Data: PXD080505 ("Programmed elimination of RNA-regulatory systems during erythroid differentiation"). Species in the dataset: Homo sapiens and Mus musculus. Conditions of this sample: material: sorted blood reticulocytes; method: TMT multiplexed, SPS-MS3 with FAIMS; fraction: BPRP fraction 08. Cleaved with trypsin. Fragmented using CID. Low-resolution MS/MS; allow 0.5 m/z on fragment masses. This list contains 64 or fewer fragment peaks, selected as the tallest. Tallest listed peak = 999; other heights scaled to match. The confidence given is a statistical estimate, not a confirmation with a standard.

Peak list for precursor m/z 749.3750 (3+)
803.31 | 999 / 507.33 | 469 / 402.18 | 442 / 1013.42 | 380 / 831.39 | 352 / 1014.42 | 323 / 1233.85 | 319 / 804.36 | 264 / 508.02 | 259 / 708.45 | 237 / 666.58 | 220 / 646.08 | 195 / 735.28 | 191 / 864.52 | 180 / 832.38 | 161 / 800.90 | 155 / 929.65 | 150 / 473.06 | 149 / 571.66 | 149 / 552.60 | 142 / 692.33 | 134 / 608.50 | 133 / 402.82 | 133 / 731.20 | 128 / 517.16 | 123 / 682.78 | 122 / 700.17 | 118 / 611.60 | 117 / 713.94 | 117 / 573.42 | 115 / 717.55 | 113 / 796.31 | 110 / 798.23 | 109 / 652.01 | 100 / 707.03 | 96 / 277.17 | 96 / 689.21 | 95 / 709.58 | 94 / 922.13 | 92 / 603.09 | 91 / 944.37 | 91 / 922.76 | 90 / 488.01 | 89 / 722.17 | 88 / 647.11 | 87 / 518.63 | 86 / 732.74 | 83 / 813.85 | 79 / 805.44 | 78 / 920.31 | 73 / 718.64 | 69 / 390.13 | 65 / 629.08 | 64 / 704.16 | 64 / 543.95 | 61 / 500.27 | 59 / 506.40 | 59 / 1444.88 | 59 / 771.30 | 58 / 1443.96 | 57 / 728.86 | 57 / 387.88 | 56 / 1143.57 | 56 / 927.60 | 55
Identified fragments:
mz,ion
803.31,y7
507.33,y9^2
402.18,y7^2
1013.42,y9
831.39,b7
804.36,y7 M+1
708.45,y12^2
832.38,b7 M+1
800.90,y14^2
571.66,y10^2
552.60,b9^2
652.01,y11^2
277.17,b2
689.21,y6-NH3
944.37,b8
722.17,b12^2
390.13,b3
543.95,b9-H2O^2
500.27,b4-H2O
771.30,b13^2
Assignment: LYLQQGQLC[Carbamidomethyl]EPLPSLDESR
Assignment confidence: firm
Mods: carbamidomethylation on C9
Share of listed intensity explained: 46%
Cleavages seen: 9 of 18
Source protein: Nicotinate phosphoribosyltransferase (Naprt, Q8CC86)
Location: 476-494
Observed mass: 2245.103 Da